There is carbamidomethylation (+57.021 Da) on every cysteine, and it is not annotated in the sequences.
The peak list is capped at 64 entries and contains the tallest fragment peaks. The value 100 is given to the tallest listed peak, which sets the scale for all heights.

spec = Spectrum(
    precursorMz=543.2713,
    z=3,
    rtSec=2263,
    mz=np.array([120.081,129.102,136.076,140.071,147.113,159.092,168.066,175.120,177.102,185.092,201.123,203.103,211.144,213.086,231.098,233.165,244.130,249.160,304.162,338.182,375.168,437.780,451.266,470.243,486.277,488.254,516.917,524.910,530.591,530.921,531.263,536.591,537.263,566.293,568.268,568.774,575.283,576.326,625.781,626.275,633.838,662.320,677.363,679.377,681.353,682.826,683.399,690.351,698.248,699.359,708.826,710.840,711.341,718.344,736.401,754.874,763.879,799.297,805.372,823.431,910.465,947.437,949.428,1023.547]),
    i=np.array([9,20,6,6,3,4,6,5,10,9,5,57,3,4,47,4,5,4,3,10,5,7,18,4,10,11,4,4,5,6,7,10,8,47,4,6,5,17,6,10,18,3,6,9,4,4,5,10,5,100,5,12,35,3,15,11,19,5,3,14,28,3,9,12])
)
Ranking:
#1 TEMDKLSSGLDIYR, probability 0.99
Modifications: none; Matched intensity: 66%; Bonds covered: 13 of 13; Residues the ladder does not order: none
Annotated peaks: 136.076 is immonium Y | 175.120 is y1 | 201.123 is int LS | 203.103 is a2 | 213.086 is b2-H2O | 231.098 is b2 | 244.130 is int DK | 338.182 is y2 | 375.168 is int MDK | 451.266 is y3 | 488.254 is int MDKL | 537.263 is precursor-H2O+++ | 566.293 is y4 | 576.326 is y10++ | 633.838 is y11++ | 679.377 is y5 | 690.351 is y12-H2O++ | 699.359 is y12++ | 718.344 is b6 | 736.401 is y6 | 754.874 is y13-H2O++ | 763.879 is y13++ | 805.372 is b7 | 823.431 is y7 | 910.465 is y8 | 949.428 is b9 | 1023.547 is y9

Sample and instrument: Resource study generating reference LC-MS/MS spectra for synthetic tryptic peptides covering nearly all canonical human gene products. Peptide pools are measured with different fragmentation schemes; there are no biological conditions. Sample conditions: run type: standard. Fragmentation type: HCD. Material: synthetic peptides.